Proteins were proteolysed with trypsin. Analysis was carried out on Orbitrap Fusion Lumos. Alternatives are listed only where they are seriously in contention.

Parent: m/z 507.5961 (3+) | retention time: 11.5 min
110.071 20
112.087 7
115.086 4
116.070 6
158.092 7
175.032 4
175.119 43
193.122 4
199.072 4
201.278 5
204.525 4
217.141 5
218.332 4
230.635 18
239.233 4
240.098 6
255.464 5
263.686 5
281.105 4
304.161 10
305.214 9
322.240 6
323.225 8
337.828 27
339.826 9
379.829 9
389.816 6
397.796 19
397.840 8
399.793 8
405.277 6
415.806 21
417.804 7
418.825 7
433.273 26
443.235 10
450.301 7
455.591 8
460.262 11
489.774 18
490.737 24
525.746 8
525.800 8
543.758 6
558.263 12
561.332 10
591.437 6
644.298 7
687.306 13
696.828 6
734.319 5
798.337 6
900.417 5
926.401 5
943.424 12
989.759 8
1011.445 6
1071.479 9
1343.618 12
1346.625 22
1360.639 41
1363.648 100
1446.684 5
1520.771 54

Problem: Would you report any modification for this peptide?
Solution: Yes: a TMTpro tag on the N-terminus.

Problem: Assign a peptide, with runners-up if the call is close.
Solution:
- (+304.21)-QQQQEDRER - 0.98

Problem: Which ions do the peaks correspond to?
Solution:
175.12: y1
304.16: y2
460.26: y3
230.64: y3^2+
433.27: b1
561.33: b2
158.09: y1-NH3
443.24: y3-NH3
558.26: y4-NH3
687.31: y5-NH3
943.42: y7-NH3
1071.48: y8-NH3
405.28: a1
1520.77: precursor
112.09: immonium R-NH3
305.21: intact tag

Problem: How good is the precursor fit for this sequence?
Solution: Since the calculated m/z is 507.5961, the error works out to +0.1 ppm.

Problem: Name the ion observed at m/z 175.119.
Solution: Identity of m/z 175.119: y1 - the last residue (R), charge 1+.